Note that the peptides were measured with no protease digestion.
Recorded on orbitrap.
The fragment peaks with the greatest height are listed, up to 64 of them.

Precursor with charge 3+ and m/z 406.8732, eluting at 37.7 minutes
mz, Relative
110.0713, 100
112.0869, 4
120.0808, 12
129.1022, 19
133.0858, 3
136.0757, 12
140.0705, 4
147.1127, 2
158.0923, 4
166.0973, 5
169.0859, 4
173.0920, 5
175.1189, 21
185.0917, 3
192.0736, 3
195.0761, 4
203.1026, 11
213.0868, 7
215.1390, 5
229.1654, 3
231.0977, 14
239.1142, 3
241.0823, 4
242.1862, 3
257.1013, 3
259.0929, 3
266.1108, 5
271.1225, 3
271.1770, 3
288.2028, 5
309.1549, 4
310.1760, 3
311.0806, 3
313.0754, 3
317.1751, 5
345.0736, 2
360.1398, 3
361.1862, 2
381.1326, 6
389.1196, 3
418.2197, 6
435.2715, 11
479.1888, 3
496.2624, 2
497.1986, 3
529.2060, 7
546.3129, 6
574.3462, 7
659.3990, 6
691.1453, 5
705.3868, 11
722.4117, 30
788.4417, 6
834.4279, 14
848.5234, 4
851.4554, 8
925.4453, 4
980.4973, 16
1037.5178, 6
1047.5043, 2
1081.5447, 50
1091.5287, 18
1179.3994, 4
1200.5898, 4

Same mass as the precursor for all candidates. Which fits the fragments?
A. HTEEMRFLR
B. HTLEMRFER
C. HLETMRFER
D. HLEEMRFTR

(A)
Matched ions (b and y): 9 for A, 4 for B, 2 for C and 2 for D.

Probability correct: 0.99
Fragment matches: 110.0713 = imm H, 1081.5447 = y8, 722.4117 = y5, 175.1189 = y1, 980.4973 = y7, 231.0977 = int(TE), 834.4279 = y6-NH3, 120.0808 = imm F, 203.1026 = int(TE-CO), 435.2715 = y3, 705.3868 = y5-NH3, 851.4554 = y6, 213.0868 = int(TE-H2O), 574.3462 = y4-NH3, 288.2028 = y2, 112.0869 = imm R-NH3, 158.0923 = y1-NH3, 241.0823 = int(EE-H2O), 259.0929 = int(EE), 497.1986 = b4, 360.1398 = int(TEE), 239.1142 = b2, 479.1888 = b4-H2O, 271.1770 = y2-NH3, 361.1862 = y8 3+